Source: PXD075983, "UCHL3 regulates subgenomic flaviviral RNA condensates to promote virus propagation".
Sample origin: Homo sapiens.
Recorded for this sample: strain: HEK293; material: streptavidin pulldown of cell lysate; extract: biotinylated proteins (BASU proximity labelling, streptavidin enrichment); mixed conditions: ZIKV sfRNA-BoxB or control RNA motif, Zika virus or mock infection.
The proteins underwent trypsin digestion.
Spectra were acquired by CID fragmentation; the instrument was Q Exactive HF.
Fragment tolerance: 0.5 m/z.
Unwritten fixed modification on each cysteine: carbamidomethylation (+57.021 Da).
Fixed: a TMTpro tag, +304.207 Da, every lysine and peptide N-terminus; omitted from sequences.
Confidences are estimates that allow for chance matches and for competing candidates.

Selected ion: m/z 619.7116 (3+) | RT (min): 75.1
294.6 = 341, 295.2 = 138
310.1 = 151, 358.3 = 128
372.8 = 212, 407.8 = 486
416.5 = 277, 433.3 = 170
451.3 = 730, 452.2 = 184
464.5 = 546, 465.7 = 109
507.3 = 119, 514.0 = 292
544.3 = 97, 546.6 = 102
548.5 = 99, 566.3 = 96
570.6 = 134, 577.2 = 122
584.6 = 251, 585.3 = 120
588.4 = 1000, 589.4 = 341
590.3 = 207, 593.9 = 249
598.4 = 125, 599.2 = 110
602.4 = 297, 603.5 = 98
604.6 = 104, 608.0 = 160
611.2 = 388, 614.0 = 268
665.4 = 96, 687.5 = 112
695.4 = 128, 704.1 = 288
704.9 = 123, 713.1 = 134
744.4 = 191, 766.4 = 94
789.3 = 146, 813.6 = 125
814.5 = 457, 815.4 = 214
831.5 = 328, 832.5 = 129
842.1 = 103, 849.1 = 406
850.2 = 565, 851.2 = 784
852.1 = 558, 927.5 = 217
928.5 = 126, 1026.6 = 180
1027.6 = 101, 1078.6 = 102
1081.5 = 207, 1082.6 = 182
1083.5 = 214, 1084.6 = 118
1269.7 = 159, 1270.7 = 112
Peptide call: QGQPVLVSGVHK - 99%
Modifications: only the fixed ones
Mass error: +0.0 ppm
Cleavages seen: 8 of 11
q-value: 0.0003
Source protein: Lysine-specific demethylase 3B (KDM3B, Q7LBC6)
Protein positions: 1411-1422
Taxon: Homo sapiens
Residues the ladder does not order: G2-V5
Assignments:
y2^2	294.6
y4^2	372.8
y5^2	416.5
b1	433.3
y1	451.3
y1+i	452.2
b6^2	464.5
b8-H2O^2	548.5
y2	588.4
y2+i	589.4
prec-H2O^3	614.0
y3	687.5
b11^2 or y11-H2O^2	704.1
y11^2	713.1
y4	744.4
b5	814.5
b5+i	815.4
y5	831.5
y5+i	832.5
b6	927.5
b6+i	928.5
b7	1026.6
b7+i	1027.6
b10	1269.7
b10+i	1270.7